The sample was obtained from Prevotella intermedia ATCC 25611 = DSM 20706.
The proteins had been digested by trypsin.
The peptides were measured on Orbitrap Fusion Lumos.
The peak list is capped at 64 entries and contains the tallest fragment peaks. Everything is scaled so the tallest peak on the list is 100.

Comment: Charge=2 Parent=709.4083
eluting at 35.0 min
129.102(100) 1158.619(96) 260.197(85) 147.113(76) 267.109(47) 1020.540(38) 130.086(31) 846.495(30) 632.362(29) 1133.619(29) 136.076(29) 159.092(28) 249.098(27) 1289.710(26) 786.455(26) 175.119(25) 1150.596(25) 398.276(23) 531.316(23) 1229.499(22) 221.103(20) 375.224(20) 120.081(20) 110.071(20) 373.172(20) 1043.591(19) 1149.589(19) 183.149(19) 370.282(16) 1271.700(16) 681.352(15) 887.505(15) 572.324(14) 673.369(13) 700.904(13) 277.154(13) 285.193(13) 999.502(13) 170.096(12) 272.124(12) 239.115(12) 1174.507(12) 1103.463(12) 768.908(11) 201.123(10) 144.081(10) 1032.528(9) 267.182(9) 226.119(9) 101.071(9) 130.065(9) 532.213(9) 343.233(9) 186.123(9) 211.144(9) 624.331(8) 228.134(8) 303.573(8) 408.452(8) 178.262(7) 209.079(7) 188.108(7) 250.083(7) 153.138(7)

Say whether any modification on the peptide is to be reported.
Affirmative: propionamide on C5.

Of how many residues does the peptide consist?
Length: 13 residues.

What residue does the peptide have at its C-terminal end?
The residue is lysine (K).

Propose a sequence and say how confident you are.
1) KGVLC(+71.04)TITGVDIK: 90%

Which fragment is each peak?
129.102 [y1-H2O], 1158.619 [b11], 260.197 [y2], 147.113 [y1], 1020.540 [y9], 130.086 [y1-NH3], 846.495 [y8], 632.362 [y6], 1133.619 [y10], 1289.710 [y12], 786.455 [b7], 398.276 [b4], 531.316 [y5], 375.224 [y3], 373.172 [internal TGVD], 1043.591 [b10], 370.282 [a4], 1271.700 [b12], 887.505 [b8], 572.324 [b5], 673.369 [b6], 285.193 [b3], 272.124 [internal GVD], 267.182 [b3-H2O], 186.123 [b2]

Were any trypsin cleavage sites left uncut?
The peptide has 1, after K1.